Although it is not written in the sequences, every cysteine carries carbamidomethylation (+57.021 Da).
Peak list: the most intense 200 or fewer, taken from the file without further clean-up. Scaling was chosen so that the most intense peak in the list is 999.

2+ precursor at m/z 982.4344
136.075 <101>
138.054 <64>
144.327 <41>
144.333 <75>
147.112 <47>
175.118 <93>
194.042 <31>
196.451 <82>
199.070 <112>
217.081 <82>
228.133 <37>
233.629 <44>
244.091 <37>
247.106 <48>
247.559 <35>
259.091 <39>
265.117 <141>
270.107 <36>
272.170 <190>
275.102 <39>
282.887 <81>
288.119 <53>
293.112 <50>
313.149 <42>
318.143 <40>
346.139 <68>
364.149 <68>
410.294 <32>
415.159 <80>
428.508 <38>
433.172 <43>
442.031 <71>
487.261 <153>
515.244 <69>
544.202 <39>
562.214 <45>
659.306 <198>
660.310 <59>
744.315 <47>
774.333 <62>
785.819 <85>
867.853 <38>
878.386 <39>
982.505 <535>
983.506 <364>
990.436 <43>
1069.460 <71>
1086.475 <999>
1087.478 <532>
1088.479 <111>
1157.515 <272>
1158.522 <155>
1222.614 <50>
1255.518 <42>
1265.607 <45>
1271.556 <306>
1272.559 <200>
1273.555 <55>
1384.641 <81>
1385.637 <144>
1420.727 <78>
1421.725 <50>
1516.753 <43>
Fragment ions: immonium Y 136.075 | y1 175.118 | internal-SE-H2O 199.070 | internal-SE 217.081 | internal-LN 228.133 | internal-QD 244.091 | a2 265.117 | internal-ASE-H2O 270.107 | y2 272.170 | b2-H2O 275.102 | internal-ASE 288.119 | b2 293.112 | internal-PSQ 313.149 | b3-H2O 346.139 | b3 364.149 | b4-H2O 433.172 | y4 487.261 | b5-H2O 562.214 | y6 659.306 | y6 isotope 660.310 | y7 774.333 | b8 878.386 | y10 1086.475 | y10 isotope 1087.478 | y10 2nd isotope 1088.479 | y11 1157.515 | y11 isotope 1158.522 | y12 1271.556 | y12 isotope 1272.559 | y12 2nd isotope 1273.555 | y13 1384.641
Rank 1: EYASELNAPSQDGDSQPR
Certainty: 99%
Chemical formula: C80H122N24O34
Calculated monoisotopic mass: 1962.8555 Da
Error: -0.7 ppm
Share of listed intensity explained: 63%
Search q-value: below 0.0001
Protein match: RNA binding motif protein 25 (RBM25, A0A671YLF9)
Residues: 213-230
Species: Sparus aurata

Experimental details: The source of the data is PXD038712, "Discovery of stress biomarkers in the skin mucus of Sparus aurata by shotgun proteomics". Organism of origin: Sparus aurata. Conditions of this sample: material: skin mucus; treatment: hypoxia. The sample was digested using trypsin. MS used: Q Exactive.